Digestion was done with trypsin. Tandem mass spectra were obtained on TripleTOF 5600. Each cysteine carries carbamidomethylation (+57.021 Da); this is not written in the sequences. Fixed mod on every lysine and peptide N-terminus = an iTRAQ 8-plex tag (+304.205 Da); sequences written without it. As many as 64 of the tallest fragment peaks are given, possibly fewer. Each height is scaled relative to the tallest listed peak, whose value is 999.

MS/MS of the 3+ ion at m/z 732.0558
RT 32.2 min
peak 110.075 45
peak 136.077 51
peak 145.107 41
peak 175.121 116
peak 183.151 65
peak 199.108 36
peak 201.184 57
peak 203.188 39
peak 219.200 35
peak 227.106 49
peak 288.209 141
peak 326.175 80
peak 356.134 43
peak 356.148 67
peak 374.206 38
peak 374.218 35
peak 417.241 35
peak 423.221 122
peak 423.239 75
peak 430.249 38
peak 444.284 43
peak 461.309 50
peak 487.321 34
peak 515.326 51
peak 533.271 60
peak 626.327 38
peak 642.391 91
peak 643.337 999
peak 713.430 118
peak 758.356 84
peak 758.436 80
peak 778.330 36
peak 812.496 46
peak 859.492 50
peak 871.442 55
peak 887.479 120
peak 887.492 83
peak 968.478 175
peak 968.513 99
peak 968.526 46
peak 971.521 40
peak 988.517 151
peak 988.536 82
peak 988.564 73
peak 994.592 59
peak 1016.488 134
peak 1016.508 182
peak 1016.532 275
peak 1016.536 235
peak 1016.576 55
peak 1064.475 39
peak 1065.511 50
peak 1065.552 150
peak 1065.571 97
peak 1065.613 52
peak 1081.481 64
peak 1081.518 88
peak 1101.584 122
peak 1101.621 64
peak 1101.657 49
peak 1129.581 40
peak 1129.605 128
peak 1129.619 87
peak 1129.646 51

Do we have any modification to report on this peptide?
No modifications to list.

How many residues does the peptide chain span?
16 residues.

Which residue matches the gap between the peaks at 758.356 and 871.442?
The spacing comes out at 113.086. That corresponds to leucine or isoleucine (L/I), residue mass 113.084.

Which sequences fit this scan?
RAPEEELPPLDPEEIR
Reliability: confident
Could also be: nothing close

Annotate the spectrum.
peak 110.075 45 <unassigned>
peak 136.077 51 <unassigned>
peak 145.107 41 <unassigned>
peak 175.121 116 <y1>
peak 183.151 65 <unassigned>
peak 199.108 36 <unassigned>
peak 201.184 57 <unassigned>
peak 203.188 39 <unassigned>
peak 219.200 35 <unassigned>
peak 227.106 49 <unassigned>
peak 288.209 141 <unassigned>
peak 326.175 80 <unassigned>
peak 356.134 43 <unassigned>
peak 356.148 67 <unassigned>
peak 374.206 38 <unassigned>
peak 374.218 35 <unassigned>
peak 417.241 35 <y3>
peak 423.221 122 <int(PPLD)>
peak 423.239 75 <unassigned>
peak 430.249 38 <unassigned>
peak 444.284 43 <unassigned>
peak 461.309 50 <b1>
peak 487.321 34 <unassigned>
peak 515.326 51 <b2-17>
peak 533.271 60 <y9^2>
peak 626.327 38 <unassigned>
peak 642.391 91 <unassigned>
peak 643.337 999 <y5>
peak 713.430 118 <unassigned>
peak 758.356 84 <y6>
peak 758.436 80 <b4>
peak 778.330 36 <unassigned>
peak 812.496 46 <unassigned>
peak 859.492 50 <a5>
peak 871.442 55 <y7>
peak 887.479 120 <unassigned>
peak 887.492 83 <b5>
peak 968.478 175 <unassigned>
peak 968.513 99 <y8>
peak 968.526 46 <unassigned>
peak 971.521 40 <unassigned>
peak 988.517 151 <unassigned>
peak 988.536 82 <a6>
peak 988.564 73 <unassigned>
peak 994.592 59 <unassigned>
peak 1016.488 134 <unassigned>
peak 1016.508 182 <unassigned>
peak 1016.532 275 <b6>
peak 1016.536 235 <unassigned>
peak 1016.576 55 <unassigned>
peak 1064.475 39 <unassigned>
peak 1065.511 50 <unassigned>
peak 1065.552 150 <y9>
peak 1065.571 97 <unassigned>
peak 1065.613 52 <unassigned>
peak 1081.481 64 <unassigned>
peak 1081.518 88 <unassigned>
peak 1101.584 122 <unassigned>
peak 1101.621 64 <a7>
peak 1101.657 49 <unassigned>
peak 1129.581 40 <unassigned>
peak 1129.605 128 <unassigned>
peak 1129.619 87 <b7>
peak 1129.646 51 <unassigned>

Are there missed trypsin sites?
Yes; the enzyme missed 1, after R1.

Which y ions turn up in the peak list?
y1, y3, y5, y6, y7, y8 and y9.